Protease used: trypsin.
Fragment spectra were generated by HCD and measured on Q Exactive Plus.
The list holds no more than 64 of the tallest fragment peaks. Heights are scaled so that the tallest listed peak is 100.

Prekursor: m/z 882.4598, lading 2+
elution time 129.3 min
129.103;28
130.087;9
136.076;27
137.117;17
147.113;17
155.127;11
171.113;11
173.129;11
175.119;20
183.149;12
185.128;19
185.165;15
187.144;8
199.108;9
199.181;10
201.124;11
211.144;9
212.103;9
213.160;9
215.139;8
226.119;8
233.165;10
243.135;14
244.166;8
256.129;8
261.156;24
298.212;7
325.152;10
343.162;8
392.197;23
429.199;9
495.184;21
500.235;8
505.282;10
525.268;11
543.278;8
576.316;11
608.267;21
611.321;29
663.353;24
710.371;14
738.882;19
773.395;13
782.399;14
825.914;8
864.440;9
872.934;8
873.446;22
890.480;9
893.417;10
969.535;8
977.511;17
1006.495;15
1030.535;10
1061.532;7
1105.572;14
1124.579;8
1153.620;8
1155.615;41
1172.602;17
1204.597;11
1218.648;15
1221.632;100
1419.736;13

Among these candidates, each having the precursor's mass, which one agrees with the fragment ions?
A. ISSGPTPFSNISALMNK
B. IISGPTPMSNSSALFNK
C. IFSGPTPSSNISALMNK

A.

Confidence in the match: confident, 99%
Assigned peaks: 129.103: y_1-H2O; 130.087: y_1-NH3; 147.113: y_1; 171.113: internal-PT-CO; 173.129: a_2; 185.128: internal-AL; 199.108: internal-PT; 201.124: b_2; 256.129: internal-GPT; 261.156: y_2; 343.162: internal-SGPT; 392.197: y_3; 505.282: y_4; 525.268: b_6-H2O; 543.278: b_6; 576.316: y_5; 611.321: y_11^2; 663.353: y_6; 710.371: y_13^2; 738.882: y_14^2; 773.395: y_15-H2O^2; 782.399: y_15^2; 825.914: y_16^2; 873.446: prec-H2O^2; 890.480: y_8; 977.511: y_9; 1124.579: y_10; 1204.597: y_11-NH3; 1221.632: y_11; 1419.736: y_13